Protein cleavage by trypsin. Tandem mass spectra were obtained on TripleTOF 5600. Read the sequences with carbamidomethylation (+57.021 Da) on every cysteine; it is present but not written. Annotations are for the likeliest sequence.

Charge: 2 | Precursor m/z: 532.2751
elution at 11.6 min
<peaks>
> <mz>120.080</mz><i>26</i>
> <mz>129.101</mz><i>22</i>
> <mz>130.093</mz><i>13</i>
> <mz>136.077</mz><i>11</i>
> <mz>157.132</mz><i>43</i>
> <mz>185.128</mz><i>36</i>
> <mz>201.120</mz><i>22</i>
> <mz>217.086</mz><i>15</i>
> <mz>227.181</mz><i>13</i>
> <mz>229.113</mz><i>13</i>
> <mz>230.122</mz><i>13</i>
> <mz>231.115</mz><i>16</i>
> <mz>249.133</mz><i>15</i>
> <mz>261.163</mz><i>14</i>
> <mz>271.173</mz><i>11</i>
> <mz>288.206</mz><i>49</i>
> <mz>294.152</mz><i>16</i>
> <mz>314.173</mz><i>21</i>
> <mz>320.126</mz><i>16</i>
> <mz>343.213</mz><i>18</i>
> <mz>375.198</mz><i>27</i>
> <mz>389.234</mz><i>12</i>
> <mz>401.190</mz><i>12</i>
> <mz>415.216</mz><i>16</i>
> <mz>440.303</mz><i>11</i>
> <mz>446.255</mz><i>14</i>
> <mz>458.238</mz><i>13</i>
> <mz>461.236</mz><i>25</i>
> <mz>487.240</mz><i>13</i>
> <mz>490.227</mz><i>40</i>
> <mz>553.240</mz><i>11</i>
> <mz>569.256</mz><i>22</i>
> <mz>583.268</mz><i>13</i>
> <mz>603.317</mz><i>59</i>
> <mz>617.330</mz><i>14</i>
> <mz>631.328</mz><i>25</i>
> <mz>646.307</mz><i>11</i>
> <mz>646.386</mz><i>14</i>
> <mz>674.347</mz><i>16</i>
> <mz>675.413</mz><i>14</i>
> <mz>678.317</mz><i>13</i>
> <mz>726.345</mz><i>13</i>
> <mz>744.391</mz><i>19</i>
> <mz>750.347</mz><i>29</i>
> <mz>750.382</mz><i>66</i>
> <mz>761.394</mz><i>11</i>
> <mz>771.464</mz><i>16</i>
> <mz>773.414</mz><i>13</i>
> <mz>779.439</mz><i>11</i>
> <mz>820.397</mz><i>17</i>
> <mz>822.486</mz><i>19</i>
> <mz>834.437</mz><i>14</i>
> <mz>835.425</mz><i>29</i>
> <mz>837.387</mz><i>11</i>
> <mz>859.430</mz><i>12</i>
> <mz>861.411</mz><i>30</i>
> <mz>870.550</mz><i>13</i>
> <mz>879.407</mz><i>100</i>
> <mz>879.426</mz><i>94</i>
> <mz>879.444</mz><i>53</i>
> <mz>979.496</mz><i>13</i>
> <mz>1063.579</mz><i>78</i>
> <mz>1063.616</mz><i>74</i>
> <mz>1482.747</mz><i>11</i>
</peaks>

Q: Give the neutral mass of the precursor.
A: 1062.536 Da, obtained as 2 × (m/z − 1.00728).

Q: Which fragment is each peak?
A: 375.198 = y3 +NNK, 490.227 = y4 +D, 603.317 = y5 +L, 750.382 = y6 +F, 879.426 = y7 +E, 185.128 = b2 +AI, 314.173 = b3 +E, 461.236 = b4 +F, 861.411 = y7-H2O, 157.132 = a2, 120.080 = immonium F

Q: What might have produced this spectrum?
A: AIEFLDNNK
Posterior probability: 0.99

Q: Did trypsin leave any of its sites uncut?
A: Count: 0.

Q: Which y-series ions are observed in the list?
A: y3, y4, y5, y6 and y7.